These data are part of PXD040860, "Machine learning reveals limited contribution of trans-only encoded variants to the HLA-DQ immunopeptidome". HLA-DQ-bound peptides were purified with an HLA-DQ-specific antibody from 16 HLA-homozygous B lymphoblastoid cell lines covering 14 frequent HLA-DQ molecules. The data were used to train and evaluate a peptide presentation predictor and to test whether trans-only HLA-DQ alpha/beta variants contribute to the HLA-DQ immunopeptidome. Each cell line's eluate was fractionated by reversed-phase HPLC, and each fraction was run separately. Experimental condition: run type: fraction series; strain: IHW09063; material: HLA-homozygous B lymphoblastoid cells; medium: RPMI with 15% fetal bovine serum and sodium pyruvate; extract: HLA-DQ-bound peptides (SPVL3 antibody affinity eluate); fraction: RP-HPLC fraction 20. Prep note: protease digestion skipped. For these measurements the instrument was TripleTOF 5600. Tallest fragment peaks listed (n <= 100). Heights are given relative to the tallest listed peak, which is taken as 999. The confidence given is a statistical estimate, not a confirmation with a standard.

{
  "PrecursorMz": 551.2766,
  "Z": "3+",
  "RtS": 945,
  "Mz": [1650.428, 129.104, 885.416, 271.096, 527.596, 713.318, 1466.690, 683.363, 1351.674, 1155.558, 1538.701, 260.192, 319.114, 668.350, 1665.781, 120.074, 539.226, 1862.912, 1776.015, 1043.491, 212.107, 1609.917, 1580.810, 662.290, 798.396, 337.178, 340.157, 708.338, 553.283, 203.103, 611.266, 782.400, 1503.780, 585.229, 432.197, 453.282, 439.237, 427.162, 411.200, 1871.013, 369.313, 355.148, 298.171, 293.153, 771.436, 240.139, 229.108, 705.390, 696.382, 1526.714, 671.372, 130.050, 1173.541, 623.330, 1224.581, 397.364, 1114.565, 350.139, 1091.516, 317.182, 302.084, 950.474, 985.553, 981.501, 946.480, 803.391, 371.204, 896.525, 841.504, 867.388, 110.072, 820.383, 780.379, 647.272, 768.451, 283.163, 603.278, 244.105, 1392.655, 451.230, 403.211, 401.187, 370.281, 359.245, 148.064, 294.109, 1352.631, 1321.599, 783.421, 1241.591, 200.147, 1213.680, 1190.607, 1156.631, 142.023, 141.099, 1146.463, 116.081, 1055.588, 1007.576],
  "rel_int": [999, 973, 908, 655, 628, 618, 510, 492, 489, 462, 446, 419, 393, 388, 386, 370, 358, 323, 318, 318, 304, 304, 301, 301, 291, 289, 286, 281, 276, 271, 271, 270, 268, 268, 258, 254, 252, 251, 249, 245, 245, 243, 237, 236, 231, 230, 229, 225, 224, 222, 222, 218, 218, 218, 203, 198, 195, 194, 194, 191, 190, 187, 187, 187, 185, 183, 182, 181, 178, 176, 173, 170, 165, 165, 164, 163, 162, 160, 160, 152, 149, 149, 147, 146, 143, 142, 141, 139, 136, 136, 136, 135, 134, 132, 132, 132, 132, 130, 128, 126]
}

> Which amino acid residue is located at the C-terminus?
Leucine or isoleucine (L/I)

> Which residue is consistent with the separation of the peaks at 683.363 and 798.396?
Gap: 115.033 | Match: aspartate (D) | Residue mass: 115.027

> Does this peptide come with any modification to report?
No reportable modification.

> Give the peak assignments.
{"885.416": "y7", "527.596": "y13^3", "1466.690": "y12-NH3", "683.363": "y5", "1351.674": "y11-H2O", "260.192": "y2", "668.350": "b6", "1580.810": "y13", "798.396": "y6", "782.400": "y13-NH3^2", "411.200": "b4", "696.382": "internal PNQEKV", "1224.581": "y10-NH3", "1114.565": "b10-H2O", "867.388": "y7-H2O", "780.379": "y6-H2O", "1392.655": "b12", "1352.631": "y11-NH3", "1241.591": "y10", "141.099": "a2"}

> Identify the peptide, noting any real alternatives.
APNQEKVSDYEMKL, 99%